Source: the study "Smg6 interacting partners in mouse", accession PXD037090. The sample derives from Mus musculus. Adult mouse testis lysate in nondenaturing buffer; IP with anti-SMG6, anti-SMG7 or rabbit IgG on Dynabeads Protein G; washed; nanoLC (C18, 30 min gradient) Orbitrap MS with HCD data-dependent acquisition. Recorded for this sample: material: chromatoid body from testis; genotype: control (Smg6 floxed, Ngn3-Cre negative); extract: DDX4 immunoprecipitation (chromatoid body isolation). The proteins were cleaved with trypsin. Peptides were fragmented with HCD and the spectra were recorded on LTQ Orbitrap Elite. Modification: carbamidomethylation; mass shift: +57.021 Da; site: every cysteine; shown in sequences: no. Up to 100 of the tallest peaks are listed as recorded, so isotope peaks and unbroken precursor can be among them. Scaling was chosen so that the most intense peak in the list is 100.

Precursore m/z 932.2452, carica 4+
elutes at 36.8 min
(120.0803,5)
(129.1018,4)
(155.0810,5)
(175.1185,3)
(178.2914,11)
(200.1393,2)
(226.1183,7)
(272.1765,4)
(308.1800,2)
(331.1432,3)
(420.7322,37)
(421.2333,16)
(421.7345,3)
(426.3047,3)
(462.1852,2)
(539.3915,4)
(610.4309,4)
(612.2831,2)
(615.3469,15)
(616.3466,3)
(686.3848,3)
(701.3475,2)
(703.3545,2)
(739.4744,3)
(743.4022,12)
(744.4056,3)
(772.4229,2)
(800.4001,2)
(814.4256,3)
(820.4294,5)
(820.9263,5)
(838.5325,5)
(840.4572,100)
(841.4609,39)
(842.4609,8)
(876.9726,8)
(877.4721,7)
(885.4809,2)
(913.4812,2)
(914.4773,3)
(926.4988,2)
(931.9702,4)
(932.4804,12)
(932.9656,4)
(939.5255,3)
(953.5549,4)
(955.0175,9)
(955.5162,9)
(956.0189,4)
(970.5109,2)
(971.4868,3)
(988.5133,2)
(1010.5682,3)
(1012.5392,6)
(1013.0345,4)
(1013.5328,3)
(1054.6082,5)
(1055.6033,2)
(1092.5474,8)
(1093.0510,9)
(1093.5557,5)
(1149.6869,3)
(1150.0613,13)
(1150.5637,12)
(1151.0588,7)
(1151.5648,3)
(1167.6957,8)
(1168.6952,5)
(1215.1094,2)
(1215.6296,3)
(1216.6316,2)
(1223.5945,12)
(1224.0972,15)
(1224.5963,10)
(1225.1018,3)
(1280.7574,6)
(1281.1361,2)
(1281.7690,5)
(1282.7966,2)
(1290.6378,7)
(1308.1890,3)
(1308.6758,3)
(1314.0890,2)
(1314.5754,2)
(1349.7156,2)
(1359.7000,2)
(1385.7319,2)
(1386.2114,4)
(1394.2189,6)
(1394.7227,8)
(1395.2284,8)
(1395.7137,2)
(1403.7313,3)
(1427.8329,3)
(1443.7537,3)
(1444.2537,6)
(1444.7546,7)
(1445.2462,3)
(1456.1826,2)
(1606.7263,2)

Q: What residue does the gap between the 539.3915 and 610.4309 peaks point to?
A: The gap equals 71.0394 and corresponds to alanine (A), which has a residue mass of 71.0371.

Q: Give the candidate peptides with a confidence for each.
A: AKLLLAEVDTLLFDCDGVLWRGETAVPGAPETLR, probability 99%

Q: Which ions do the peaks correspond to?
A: 175.1185 [y1+] | 615.3469 [y5+] | 308.1800 [y5++] | 686.3848 [y6+] | 743.4022 [y7+] | 840.4572 [y8+] | 420.7322 [y8++] | 939.5255 [y9+] | 1010.5682 [y10+] | 820.4294 [y15++] | 876.9726 [y16++] | 926.4988 [y17++] | 955.0175 [y18++] | 1012.5392 [y19++] | 1092.5474 [y20++] | 1150.0613 [y21++] | 1223.5945 [y22++] | 200.1393 [b2+] | 426.3047 [b4+] | 539.3915 [b5+] | 610.4309 [b6+] | 739.4744 [b7+] | 838.5325 [b8+] | 953.5549 [b9+] | 1054.6082 [b10+] | 1167.6957 [b11+] | 1427.8329 [b13+] | 1308.1890 [b23++] | 1394.2189 [b25++] | 1443.7537 [b26++] | 1149.6869 [b11-H2O+] | 1349.7156 [b24-H2O++] | 1385.7319 [b25-NH3++] | 155.0810 [int PG] | 226.1183 [int PGA] | 120.0803 [imm(F)] | 421.2333 [y8++ 13C] | 421.7345 [y8++ 13C2] | 616.3466 [y5+ 13C] | 744.4056 [y7+ 13C] | 820.9263 [y15++ 13C] | 841.4609 [y8+ 13C] | 842.4609 [y8+ 13C2] | 877.4721 [y16++ 13C] | 955.5162 [y18++ 13C] | 956.0189 [y18++ 13C2] | 1013.0345 [y19++ 13C] | 1013.5328 [y19++ 13C2] | 1055.6033 [b10+ 13C] | 1093.0510 [y20++ 13C] | 1093.5557 [y20++ 13C2] | 1150.5637 [y21++ 13C] | 1151.0588 [y21++ 13C2] | 1151.5648 [y21++ 13C3] | 1168.6952 [b11+ 13C] | 1224.0972 [y22++ 13C] | 1224.5963 [y22++ 13C2] | 1225.1018 [y22++ 13C3] | 1394.7227 [b25++ 13C] | 1395.2284 [b25++ 13C2] | 1444.2537 [b26++ 13C] | 1444.7546 [b26++ 13C2] | 1445.2462 [b26++ 13C3]

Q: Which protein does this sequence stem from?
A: Glycerol-3-phosphate phosphatase (Pgp, Q8CHP8), residues 21 to 54.